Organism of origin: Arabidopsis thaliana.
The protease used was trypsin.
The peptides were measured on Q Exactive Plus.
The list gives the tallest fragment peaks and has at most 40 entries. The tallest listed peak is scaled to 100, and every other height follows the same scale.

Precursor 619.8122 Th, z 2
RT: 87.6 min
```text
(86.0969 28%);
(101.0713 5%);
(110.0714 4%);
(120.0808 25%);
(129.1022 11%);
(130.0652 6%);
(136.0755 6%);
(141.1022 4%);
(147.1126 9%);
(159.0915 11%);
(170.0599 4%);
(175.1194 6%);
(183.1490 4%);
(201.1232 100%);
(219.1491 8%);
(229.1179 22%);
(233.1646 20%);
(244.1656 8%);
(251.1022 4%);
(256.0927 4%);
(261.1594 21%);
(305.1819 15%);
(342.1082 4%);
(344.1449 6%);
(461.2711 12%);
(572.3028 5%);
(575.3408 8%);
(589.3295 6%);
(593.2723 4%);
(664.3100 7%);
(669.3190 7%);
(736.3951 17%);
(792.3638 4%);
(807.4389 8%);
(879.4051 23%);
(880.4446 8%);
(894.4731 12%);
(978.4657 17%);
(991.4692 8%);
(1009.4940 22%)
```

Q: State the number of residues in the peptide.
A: Its length is 11 residues.

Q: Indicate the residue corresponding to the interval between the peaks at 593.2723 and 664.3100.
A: The gap equals 71.0377 and corresponds to alanine (A), which has a residue mass of 71.0371.

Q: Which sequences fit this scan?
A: FLVSQAMSEAR 95%

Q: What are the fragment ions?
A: {"86.0969": "Imm-L/I", "101.0713": "Imm-Q", "120.0808": "Imm-F", "175.1194": "y1", "233.1646": "a2", "261.1594": "b2", "593.2723": "y5", "664.3100": "y6", "792.3638": "y7", "879.4051": "y8", "978.4657": "y9"}
Likely interfering peptide: DIDSAFQGVGTK, 2+, precursor 619.31. Ions: y1 147.1126, b2 229.1179, y3 305.1819, b3 344.1449, y5 461.2711, y6 589.3295, y7 736.3951, y8 807.4389, y9 894.4731, y10 1009.4940